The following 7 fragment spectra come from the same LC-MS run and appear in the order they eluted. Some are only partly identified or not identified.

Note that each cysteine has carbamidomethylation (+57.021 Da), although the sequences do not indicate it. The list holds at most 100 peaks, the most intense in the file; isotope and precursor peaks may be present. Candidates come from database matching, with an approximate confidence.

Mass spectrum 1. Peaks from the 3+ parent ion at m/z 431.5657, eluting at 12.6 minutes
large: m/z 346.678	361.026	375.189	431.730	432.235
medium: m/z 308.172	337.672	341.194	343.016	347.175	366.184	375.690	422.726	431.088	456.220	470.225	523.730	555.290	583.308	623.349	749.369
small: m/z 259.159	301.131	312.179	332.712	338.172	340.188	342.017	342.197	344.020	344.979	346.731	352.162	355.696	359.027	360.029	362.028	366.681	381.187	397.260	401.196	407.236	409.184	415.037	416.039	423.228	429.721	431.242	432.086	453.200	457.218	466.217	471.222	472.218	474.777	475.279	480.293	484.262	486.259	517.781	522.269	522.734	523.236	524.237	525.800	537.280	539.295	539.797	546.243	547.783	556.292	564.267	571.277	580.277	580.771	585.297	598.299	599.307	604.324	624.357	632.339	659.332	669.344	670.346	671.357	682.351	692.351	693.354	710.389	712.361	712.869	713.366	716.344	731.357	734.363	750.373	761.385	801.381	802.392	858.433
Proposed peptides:
1) KDPEISPEHLK (prob. 85%)
Molecular formula: C57H93N15O19 | Backbone bonds with an ion: 4 of 10 | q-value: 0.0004 | Measured neutral mass: 1291.675 Da
Interpreted peaks:
* 312.179 = y5++
* 340.188 = internal PEI
* 355.696 = y6++
* 375.189 = b7-H2O++
* 375.690 = b7-H2O++ M+1
* 397.260 = y3
* 453.200 = b4-NH3
* 470.225 = b4
* 583.308 = b5
* 623.349 = y5
* 624.357 = y5 M+1
* 710.389 = y6
* 749.369 = b7-H2O
* 750.373 = b7-H2O M+1

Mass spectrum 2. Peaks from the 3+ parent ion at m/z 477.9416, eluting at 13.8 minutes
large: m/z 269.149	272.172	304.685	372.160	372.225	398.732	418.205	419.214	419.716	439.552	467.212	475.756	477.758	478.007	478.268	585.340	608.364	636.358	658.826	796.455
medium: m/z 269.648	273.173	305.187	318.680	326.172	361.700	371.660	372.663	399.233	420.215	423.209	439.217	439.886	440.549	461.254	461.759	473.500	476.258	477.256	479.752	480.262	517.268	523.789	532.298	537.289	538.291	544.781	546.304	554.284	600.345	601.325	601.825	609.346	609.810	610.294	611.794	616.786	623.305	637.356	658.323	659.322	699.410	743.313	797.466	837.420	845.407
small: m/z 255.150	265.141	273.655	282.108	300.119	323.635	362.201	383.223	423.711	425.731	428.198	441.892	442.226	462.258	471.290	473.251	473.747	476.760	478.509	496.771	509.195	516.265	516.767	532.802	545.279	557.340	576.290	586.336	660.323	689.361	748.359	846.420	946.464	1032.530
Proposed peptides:
1) RVSHGVPVEVPAGK (prob. 99%)
Molecular formula: C63H106N20O18 | Backbone bonds with an ion: 6 of 13 | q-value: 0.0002 | Measured neutral mass: 1430.803 Da
Interpreted peaks:
* 269.149 = b5++
* 269.648 = b5++ M+1
* 318.680 = b6++
* 326.172 = internal PVE
* 372.225 = y4
* 398.732 = y8++
* 399.233 = y8++ M+1
* 471.290 = y5
* 480.262 = b4
* 537.289 = b5
* 538.291 = b5 M+1
* 608.364 = a6
* 636.358 = b6
* 637.356 = b6 M+1
* 699.410 = y7
* 796.455 = y8
Probable second peptide in the scan: RVVTEHDILPSDKGDAR (4+, m/z 477.75): y4 418.205, y7 748.359, b7 837.420, y8 845.407

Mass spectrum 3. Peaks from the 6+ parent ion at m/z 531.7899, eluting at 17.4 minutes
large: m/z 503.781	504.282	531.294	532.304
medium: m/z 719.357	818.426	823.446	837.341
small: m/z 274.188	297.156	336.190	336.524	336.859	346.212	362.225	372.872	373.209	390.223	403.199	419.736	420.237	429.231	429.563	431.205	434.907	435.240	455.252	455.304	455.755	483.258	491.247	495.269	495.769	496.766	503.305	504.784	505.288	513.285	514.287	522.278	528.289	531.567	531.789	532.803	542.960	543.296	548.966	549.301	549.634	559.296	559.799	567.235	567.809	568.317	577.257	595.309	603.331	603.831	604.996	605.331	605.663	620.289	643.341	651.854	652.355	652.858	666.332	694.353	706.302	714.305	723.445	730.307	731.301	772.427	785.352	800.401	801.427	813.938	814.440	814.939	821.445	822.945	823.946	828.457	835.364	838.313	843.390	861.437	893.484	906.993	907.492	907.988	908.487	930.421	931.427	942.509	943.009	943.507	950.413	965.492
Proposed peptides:
1) VHKDDVLGQLNRPATPAAPAQPAGPRPNAAR (prob. 90%)
Molecular formula: C137H225N47O41 | Backbone bonds with an ion: 12 of 30 | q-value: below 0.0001 | Measured neutral mass: 3184.696 Da
Interpreted peaks:
* 297.156 = internal PAQ
* 336.190 = y10+++
* 336.524 = y10+++ M+1
* 336.859 = y10+++ M+2
* 419.736 = y8++
* 420.237 = y8++ M+1
* 434.907 = y13+++
* 435.240 = y13+++ M+1
* 455.252 = y9++
* 455.755 = y9++ M+1
* 495.269 = y10-NH3++
* 495.769 = y10-NH3++ M+1
* 496.766 = b9++
* 503.781 = y10++
* 504.282 = y10++ M+1
* 504.784 = y10++ M+2
* 505.288 = y10++ M+3
* 528.289 = y5
* 531.789 = precursor^6
* 548.966 = b15+++
* 549.301 = b15+++ M+1
* 549.634 = b15+++ M+2
* 559.296 = y11-NH3++
* 559.799 = y11-NH3++ M+1
* 567.809 = y11++
* 603.331 = y12++
* 603.831 = y12++ M+1
* 604.996 = b17+++
* 605.331 = b17+++ M+1
* 605.663 = b17+++ M+2
* 643.341 = y13-NH3++
* 651.854 = y13++
* 652.355 = y13++ M+1
* 652.858 = y13++ M+2
* 694.353 = b6
* 772.427 = b14++
* 813.938 = b15-H2O++
* 814.440 = b15-H2O++ M+1
* 814.939 = b15-H2O++ M+2
* 821.445 = y8-NH3
* 822.945 = b15++
* 823.446 = b15++ M+1
* 823.946 = b15++ M+2
* 906.993 = b17++
* 907.492 = b17++ M+1
* 907.988 = b17++ M+2
* 908.487 = b17++ M+3
* 942.509 = b18++
* 943.009 = b18++ M+1
* 943.507 = b18++ M+2
Probable second peptide in the scan: VFVVEDQTK (2+, m/z 532.78): b3 346.212, y4 491.247, y5 620.289, y6 719.357, y7 818.426, y8 965.492

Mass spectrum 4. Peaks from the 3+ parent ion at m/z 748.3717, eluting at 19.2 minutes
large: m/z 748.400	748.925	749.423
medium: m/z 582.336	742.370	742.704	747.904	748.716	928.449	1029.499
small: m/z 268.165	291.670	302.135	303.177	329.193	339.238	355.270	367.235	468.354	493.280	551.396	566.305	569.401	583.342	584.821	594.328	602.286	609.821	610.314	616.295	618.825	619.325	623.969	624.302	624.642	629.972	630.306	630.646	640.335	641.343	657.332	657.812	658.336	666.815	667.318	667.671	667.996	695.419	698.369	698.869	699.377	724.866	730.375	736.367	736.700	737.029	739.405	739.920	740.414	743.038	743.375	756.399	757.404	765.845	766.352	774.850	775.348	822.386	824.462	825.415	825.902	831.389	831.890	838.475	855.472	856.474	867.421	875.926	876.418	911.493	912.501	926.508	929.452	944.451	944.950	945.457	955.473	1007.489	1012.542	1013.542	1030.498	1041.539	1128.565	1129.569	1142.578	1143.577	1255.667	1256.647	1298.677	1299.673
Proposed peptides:
1) ELIHTSNPDSHTSELPGVPGR (prob. 99%)
Molecular formula: C95H151N29O34 | Backbone bonds with an ion: 11 of 20 | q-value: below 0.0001 | Measured neutral mass: 2242.093 Da
Interpreted peaks:
* 268.165 = internal LPG
* 291.670 = y6++
* 329.193 = y3
* 367.235 = internal LPGV
* 493.280 = b4
* 566.305 = y11-H2O++
* 582.336 = y6
* 583.342 = y6 M+1
* 594.328 = b5
* 609.821 = y12-H2O++
* 610.314 = y12-NH3++
* 616.295 = b11++
* 618.825 = y12++
* 619.325 = y12++ M+1
* 629.972 = y18+++
* 630.306 = y18+++ M+1
* 630.646 = y18+++ M+2
* 657.812 = b12-H2O++
* 666.815 = b12++
* 667.318 = y13-H2O++
* 695.419 = y7
* 724.866 = y14++
* 742.370 = precursor-H2O+++
* 742.704 = precursor-H2O+++ M+1
* 743.038 = precursor-H2O+++ M+2
* 743.375 = precursor-H2O+++ M+3
* 765.845 = b14-H2O++
* 766.352 = b14-H2O++ M+1
* 774.850 = b14++
* 775.348 = b14++ M+1
* 822.386 = b15-H2O++
* 824.462 = y8
* 831.389 = b15++
* 831.890 = b15++ M+1
* 867.421 = y17-NH3++
* 875.926 = y17++
* 911.493 = y9
* 912.501 = y9 M+1
* 944.451 = y18++
* 944.950 = y18++ M+1
* 945.457 = y18++ M+2
* 1007.489 = b9
* 1012.542 = y10
* 1013.542 = y10 M+1

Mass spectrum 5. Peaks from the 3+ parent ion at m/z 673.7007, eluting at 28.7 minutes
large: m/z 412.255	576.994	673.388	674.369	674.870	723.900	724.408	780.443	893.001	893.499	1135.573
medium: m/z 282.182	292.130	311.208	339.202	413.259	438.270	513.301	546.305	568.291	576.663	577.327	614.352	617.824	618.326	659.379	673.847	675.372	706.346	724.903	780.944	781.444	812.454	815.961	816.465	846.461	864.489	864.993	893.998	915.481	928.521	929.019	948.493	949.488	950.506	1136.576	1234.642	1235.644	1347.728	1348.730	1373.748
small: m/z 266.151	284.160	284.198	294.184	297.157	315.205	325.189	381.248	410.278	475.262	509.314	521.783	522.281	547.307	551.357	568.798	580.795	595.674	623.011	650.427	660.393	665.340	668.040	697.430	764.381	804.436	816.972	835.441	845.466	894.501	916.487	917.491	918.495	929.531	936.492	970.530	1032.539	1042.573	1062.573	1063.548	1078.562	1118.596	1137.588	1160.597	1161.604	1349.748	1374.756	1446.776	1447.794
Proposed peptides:
1) YAGPALVIVGEHDALTPPAK (prob. 65%)
2) YAGPALVIVGEHDAITPPAK (prob. 30%)
Measured neutral mass: 2018.080 Da
Interpreted peaks (best match):
* 266.151 = internal PPA
* 282.182 = internal PAL
* 284.198 = internal ALV
* 292.130 = b3
* 297.157 = internal AGPA
* 315.205 = y3
* 339.202 = internal GPAL
* 381.248 = internal PALV
* 412.255 = y4
* 413.259 = y4 M+1
* 475.262 = y9++
* 513.301 = y5
* 568.291 = y11++
* 576.663 = y17+++
* 576.994 = y17+++ M+1
* 577.327 = y17+++ M+2
* 617.824 = y12++
* 618.326 = y12++ M+1
* 697.430 = y7
* 723.900 = y14++
* 724.408 = y14++ M+1
* 724.903 = y14++ M+2
* 780.443 = y15++
* 780.944 = y15++ M+1
* 781.444 = y15++ M+2
* 804.436 = b16++
* 812.454 = y8
* 815.961 = y16++
* 816.465 = y16++ M+1
* 816.972 = y16++ M+2
* 864.489 = y17++
* 864.993 = y17++ M+1
* 893.001 = y18++
* 893.499 = y18++ M+1
* 893.998 = y18++ M+2
* 894.501 = y18++ M+3
* 928.521 = y19++
* 929.019 = y19++ M+1
* 1078.562 = y10
* 1135.573 = y11
* 1136.576 = y11 M+1
* 1137.588 = y11 M+2
* 1234.642 = y12
* 1235.644 = y12 M+1
* 1347.728 = y13
* 1348.730 = y13 M+1
* 1446.776 = y14

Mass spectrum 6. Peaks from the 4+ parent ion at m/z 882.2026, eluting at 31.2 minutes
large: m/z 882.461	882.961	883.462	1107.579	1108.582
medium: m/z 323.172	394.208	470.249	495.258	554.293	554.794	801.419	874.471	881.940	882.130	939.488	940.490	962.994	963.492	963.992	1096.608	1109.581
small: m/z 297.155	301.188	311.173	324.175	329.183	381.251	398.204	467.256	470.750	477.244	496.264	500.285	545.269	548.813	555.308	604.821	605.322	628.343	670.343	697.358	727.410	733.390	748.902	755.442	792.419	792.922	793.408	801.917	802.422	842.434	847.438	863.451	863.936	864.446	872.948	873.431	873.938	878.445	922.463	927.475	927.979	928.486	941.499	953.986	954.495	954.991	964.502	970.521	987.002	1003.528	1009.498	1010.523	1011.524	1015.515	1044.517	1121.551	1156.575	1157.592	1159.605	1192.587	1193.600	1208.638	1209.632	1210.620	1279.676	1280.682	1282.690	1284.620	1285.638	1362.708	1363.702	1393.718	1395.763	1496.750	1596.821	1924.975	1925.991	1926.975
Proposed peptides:
1) AGLSSFGIGGTNVHVVVEEAPPQATPAPDVQPLDR (prob. 99%)
Molecular formula: C155H245N43O51 | Backbone bonds with an ion: 16 of 34 | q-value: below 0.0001 | Measured neutral mass: 3524.781 Da
Interpreted peaks:
* 297.155 = internal PQA
* 301.188 = a4
* 311.173 = b4-H2O
* 323.172 = internal PPQ
* 324.175 = internal PPQ M+1
* 329.183 = b4
* 394.208 = internal APPQ
* 398.204 = b5-H2O
* 470.249 = y8++
* 470.750 = y8++ M+1
* 495.258 = internal PPQAT
* 496.264 = internal PPQAT M+1
* 500.285 = y4
* 545.269 = b6-H2O
* 554.293 = y10++
* 554.794 = y10++ M+1
* 604.821 = y11++
* 605.322 = y11++ M+1
* 628.343 = y5
* 727.410 = y6
* 733.390 = b8
* 748.902 = b16++
* 792.419 = y15-H2O++
* 792.922 = y15-H2O++ M+1
* 801.419 = y15++
* 801.917 = y15++ M+1
* 802.422 = y15++ M+2
* 842.434 = y7
* 847.438 = b10
* 864.446 = y34++++
* 922.463 = y8-NH3
* 927.475 = b19++
* 927.979 = b19++ M+1
* 928.486 = b19++ M+2
* 939.488 = y8
* 940.490 = y8 M+1
* 941.499 = y8 M+2
* 953.986 = b20-H2O++
* 954.495 = b20-H2O++ M+1
* 954.991 = b20-H2O++ M+2
* 962.994 = b20++
* 963.492 = b20++ M+1
* 963.992 = b20++ M+2
* 964.502 = b20++ M+3
* 1010.523 = y9
* 1011.524 = y9 M+1
* 1015.515 = y19++
* 1044.517 = b12-H2O
* 1107.579 = y10
* 1108.582 = y10 M+1
* 1109.581 = y10 M+2
* 1159.605 = b24++
* 1208.638 = y11
* 1209.632 = y11 M+1
* 1279.676 = y12
* 1280.682 = y12 M+1
* 1924.975 = b20
* 1925.991 = b20 M+1

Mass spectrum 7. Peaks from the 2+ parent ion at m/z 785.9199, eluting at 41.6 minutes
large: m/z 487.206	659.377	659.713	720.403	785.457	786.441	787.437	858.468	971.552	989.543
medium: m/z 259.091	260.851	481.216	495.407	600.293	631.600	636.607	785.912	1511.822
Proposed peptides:
1) DIEELLAQINDIGK (prob. 90%)
Molecular formula: C68H115N17O25 | Backbone bonds with an ion: 4 of 13 | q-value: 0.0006 | Measured neutral mass: 1569.825 Da
Interpreted peaks:
* 487.206 = b4
* 600.293 = b5
* 659.377 = y6
* 858.468 = y8
* 971.552 = y9

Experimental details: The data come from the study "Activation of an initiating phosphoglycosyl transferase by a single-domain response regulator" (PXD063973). organism=Myxococcus xanthus DK 1622. The study asks how the phosphorylated single-domain response regulator EpsW activates exopolysaccharide biosynthesis in Myxococcus xanthus. It compares whole-cell proteomes of an epsW deletion mutant and wild type, and uses MiniTurbo proximity labelling (mTurbo-EpsW versus an sfGFP-mTurbo control) in wild type, difE and difD difG mutant backgrounds to find EpsW interaction partners. The sample: strain: DK1622 background; material: cells. The protein sample was treated with trypsin for digestion. Spectra were acquired by HCD fragmentation; the instrument was Orbitrap Exploris 480.